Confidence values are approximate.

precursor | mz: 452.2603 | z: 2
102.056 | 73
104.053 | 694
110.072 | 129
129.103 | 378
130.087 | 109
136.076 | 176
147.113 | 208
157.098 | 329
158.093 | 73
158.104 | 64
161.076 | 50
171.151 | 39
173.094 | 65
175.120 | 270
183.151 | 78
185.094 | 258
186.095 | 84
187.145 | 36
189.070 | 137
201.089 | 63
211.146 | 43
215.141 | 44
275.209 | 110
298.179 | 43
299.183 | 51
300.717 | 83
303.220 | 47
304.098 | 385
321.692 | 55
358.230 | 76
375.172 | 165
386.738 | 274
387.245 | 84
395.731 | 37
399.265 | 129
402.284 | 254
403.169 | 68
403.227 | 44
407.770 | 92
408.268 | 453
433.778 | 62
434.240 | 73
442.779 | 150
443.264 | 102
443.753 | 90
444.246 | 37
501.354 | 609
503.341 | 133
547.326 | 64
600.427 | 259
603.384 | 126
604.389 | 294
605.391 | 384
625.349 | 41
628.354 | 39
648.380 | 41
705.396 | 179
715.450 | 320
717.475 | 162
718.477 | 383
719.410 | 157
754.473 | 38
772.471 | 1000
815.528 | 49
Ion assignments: 175.12 (y(1)) | 303.22 (y(2)) | 402.28 (y(3)) | 501.35 (y(4)) | 600.43 (y(5)) | 300.72 (y(5)^2) | 715.45 (y(6)) | 358.23 (y(6)^2) | 772.47 (y(7)) | 386.74 (y(7)^2) | 189.07 (b(2)) | 304.10 (b(3)) | 403.17 (b(4)) | 158.09 (y(1)-17) | 754.47 (y(7)-18) | 161.08 (a(2)) | 375.17 (a(4)) | 443.26 (parent-18^2) | 443.75 (parent-17^2) | 104.05 (Imm-M)
Interpretation: MGDVVVKR (confidence 99%)
Modifications: none; Molecular formula: C38H70N12O11S; Intensity explained: 47%; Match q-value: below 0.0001; Observed mass: 902.506 Da

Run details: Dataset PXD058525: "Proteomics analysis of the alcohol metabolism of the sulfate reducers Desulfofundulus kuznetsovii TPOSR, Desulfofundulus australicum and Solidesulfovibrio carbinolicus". Label-free proteomics of sulfate-reducing bacteria grown on different alcohols as electron donors, with lactate as a non-alcohol control, to identify the alcohol dehydrogenases and aldehyde oxidoreductases used. Desulfofundulus kuznetsovii TPOSR was grown on methanol, ethanol, propanediols, butanol, pentanol and heptanol, with and without cobalt and vitamin B12. Desulfofundulus australicum and Solidesulfovibrio carbinolicus were grown on methanol, ethanol and lactate, in biological triplicates. The sample: material: cells; genotype: wild type; treatment: electron donor: methanol; dose: 20 mM; medium: sulfate basal medium with cobalt and vitamin B12; time: mid-exponential phase. Proteolysis was carried out with trypsin. Acquired on Orbitrap Exploris 480 with HCD.